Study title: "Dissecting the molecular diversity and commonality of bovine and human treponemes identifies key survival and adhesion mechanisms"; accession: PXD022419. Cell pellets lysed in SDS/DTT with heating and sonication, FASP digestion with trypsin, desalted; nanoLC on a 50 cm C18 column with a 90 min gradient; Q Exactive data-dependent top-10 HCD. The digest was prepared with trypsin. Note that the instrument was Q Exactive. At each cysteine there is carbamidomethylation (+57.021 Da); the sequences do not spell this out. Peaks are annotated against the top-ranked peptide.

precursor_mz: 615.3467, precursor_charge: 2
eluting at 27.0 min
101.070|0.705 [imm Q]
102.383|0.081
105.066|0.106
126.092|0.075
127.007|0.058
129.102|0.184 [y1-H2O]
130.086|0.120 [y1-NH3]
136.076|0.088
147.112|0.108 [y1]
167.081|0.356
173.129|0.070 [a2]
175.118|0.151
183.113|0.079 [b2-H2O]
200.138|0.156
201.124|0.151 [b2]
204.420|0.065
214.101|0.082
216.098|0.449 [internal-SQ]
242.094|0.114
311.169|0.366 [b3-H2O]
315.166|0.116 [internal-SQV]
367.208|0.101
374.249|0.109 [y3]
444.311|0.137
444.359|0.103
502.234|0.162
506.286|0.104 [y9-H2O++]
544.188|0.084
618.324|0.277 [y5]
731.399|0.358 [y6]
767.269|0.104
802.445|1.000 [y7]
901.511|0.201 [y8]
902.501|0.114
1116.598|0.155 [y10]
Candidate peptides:
* ISQVALDEARK | 0.99
Molecular formula: C52H92N16O18
Matched intensity: 68%
Bond coverage: 8 of 10
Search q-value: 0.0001
Order not shown by the fragments: D7-E8, A9-R10